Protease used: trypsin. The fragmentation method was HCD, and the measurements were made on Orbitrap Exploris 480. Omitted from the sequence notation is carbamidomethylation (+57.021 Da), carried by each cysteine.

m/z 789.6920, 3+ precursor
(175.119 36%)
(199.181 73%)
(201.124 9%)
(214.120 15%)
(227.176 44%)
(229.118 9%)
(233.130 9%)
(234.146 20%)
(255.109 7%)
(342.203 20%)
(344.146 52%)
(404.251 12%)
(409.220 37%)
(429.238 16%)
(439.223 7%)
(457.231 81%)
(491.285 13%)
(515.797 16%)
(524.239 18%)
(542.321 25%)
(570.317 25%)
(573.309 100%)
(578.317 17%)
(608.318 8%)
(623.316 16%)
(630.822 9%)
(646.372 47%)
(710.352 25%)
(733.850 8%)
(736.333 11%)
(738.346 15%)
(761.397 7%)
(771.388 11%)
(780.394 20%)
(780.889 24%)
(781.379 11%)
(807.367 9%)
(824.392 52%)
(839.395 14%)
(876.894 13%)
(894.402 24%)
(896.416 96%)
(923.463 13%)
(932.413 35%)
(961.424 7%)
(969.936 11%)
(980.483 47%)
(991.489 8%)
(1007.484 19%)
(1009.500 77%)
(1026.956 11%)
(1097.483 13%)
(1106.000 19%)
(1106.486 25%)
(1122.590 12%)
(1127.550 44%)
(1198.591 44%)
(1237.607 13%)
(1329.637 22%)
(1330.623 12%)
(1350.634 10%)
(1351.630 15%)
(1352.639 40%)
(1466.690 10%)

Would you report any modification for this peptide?
Modifications to report: none.

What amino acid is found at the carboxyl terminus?
Residue: arginine (R).

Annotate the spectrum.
{"175.12": "y1 +R", "409.22": "y3 +SF", "623.32": "y5 +VD", "710.35": "y6 +S", "824.39": "y7 +N", "923.46": "y8 +V", "980.48": "y9 +G", "1127.55": "y10 +F", "1198.59": "y11 +A", "1329.64": "y12 +M", "1466.69": "y13 +H", "733.85": "y13++", "876.89": "y16++ +NGD", "969.94": "y17++ +W", "1026.96": "y18++ +N", "1106.00": "y20++ +GT", "214.12": "b3 +GVG", "807.37": "y7-NH3", "961.42": "y17-NH3++", "1097.48": "y20-NH3++"}

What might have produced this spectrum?
GVGTNWNGDHMAFGVNSVDSFR
How sure: 0.99

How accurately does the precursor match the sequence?
m/z (calc) = 789.6906; error = +1.8 ppm.

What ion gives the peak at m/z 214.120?
m/z 214.120 is due to b3, that is, the first 3 residues (GVG), charge 1+.